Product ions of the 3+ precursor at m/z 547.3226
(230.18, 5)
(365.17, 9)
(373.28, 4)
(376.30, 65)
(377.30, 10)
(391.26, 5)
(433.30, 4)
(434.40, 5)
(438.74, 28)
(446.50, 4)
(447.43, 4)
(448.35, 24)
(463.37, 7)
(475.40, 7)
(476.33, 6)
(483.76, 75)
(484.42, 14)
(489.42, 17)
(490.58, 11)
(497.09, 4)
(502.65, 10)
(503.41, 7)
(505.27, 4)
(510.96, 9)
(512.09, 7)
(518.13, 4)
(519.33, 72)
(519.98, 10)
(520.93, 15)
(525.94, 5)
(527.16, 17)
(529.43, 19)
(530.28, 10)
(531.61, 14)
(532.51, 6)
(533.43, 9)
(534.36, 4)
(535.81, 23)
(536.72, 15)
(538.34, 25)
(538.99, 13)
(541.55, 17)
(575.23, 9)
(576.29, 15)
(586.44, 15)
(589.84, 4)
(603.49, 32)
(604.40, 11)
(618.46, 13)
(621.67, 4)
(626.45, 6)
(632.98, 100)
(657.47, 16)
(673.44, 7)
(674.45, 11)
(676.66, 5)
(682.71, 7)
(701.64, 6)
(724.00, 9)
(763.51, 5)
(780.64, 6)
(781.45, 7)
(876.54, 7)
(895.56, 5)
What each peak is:
  376.30 y1
  489.42 y2
  603.49 y3
  674.45 y4
  373.28 y5++
  434.40 b2
  505.27 b3
  618.46 b4
  781.45 b5
  391.26 b5++
  895.56 b6
  448.35 b6++
  483.76 b7++
  519.33 b8++
  576.29 b9++
  632.98 b10++
  586.44 y3-NH3
  657.47 y4-NH3
  763.51 b5-H2O
  541.55 precursor-H2O+++
  377.30 y1 M+1
  604.40 y3 M+1
Top hit: (+229.16)-GFALYNAANLK(+229.16) (prob. 99%)
Modifications: a TMT 6/10/11-plex tag on the N-terminus and a TMT 6/10/11-plex tag on K11
Monoisotopic mass: 1638.9499 Da
Precursor mass error: -2.4 ppm
Explained intensity: 57%
Bonds covered: 9 of 10
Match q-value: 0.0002
Observed mass: 1638.946 Da
Residues the ladder does not order: G1-F2

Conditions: The sample was taken from Homo sapiens. enzyme=trypsin. Which instrument and fragmentation? Orbitrap Fusion Lumos and CID. Low-resolution MS/MS; allow 0.5 m/z on fragment masses.